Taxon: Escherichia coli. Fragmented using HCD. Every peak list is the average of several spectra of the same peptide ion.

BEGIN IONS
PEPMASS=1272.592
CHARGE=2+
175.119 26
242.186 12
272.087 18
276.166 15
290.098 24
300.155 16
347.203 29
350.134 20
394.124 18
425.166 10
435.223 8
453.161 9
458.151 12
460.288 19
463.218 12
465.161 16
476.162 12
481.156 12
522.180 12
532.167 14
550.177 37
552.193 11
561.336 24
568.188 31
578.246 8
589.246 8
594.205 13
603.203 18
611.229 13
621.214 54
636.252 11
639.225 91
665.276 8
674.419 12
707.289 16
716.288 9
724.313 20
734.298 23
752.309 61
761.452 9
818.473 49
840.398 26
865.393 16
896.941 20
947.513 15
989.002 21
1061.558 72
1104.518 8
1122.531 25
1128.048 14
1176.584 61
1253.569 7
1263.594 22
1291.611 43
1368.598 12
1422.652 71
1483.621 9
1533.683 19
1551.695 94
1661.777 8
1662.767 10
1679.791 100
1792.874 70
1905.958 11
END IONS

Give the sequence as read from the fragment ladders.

Neutral precursor mass: 2543.169 Da, from m/z 1272.592 at charge 2+.

y series (read from the C-terminus; start 19.018, water plus a proton):
y1 175.119: +156.101 = R
y2 276.166: +101.047 = T
y3 347.203: +71.037 = A
y4 460.288: +113.085 = L/I
y5 561.336: +101.048 = T
y6 674.419: +113.083 = L/I
y7 761.452: +87.033 = S
y8 818.473: +57.021 = G
y9 947.513: +129.040 = E
y10 1061.558: +114.045 = N
y11 1176.584: +115.026 = D
y12 1291.611: +115.027 = D
y13 1422.652: +131.041 = M
y14 1551.695: +129.043 = E
y15 1679.791: +128.096 = K
y16 1792.874: +113.083 = L/I
y17 1905.958: +113.084 = L/I
The last y ion falls 638.22 short of MH+, which corresponds to a gap (residues unknown)

b ladder from the N-terminus, baseline proton = 1.007:
b 290.098: +289.091 = perhaps C + W (order unknown)
b 453.161: +163.063 = Y
b 568.188: +115.027 = D
b 639.225: +71.037 = A
b 752.309: +113.084 = L/I
b 865.393: +113.084 = L/I
b 1122.531: +257.138 = perhaps E + K, or R + T (order unknown)
b 1253.569: +131.038 = M
b 1368.598: +115.029 = D
b 1483.621: +115.023 = D

Combined: [gap 289.091]YDALLKEMDDNEGSLTLATR. These steps give only the mass of each gap. I and L are not distinguished.

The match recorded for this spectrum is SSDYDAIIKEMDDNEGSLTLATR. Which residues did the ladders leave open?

289.091 Da is SSD, whose residues add up to 289.091.
The peptide's calculated mass is 2543.170 Da.

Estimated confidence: 99%
Fragment annotation: 175.119 (y1), 242.186 (int(IK)), 272.087 (b3-H2O), 276.166 (y2), 290.098 (b3), 300.155 (int(DAI)), 347.203 (y3), 350.134 (int(YDA)), 394.124 (int(DYD)), 425.166 (a4), 453.161 (b4), 460.288 (y4), 463.218 (int(YDAI)), 465.161 (int(DYDA)), 481.156 (int(SDYD)), 550.177 (b5-H2O), 561.336 (y5), 568.188 (b5), 611.229 (a6), 621.214 (b6-H2O), 639.225 (b6), 674.419 (y6), 724.313 (a7), 734.298 (b7-H2O), 752.309 (b7), 761.452 (y7), 818.473 (y8), 840.398 (y15 2+), 865.393 (b8), 896.941 (y16 2+), 947.513 (y9), 989.002 (y18 2+), 1061.558 (y10), 1104.518 (b10-H2O), 1122.531 (b10), 1128.048 (y20 2+), 1176.584 (y11), 1253.569 (b11), 1263.594 (precursor-H2O 2+), 1291.611 (y12), 1368.598 (b12), 1422.652 (y13), 1483.621 (b13), 1533.683 (y14-H2O), 1551.695 (y14), 1661.777 (y15-H2O), 1662.767 (y15-NH3), 1679.791 (y15), 1792.874 (y16), 1905.958 (y17)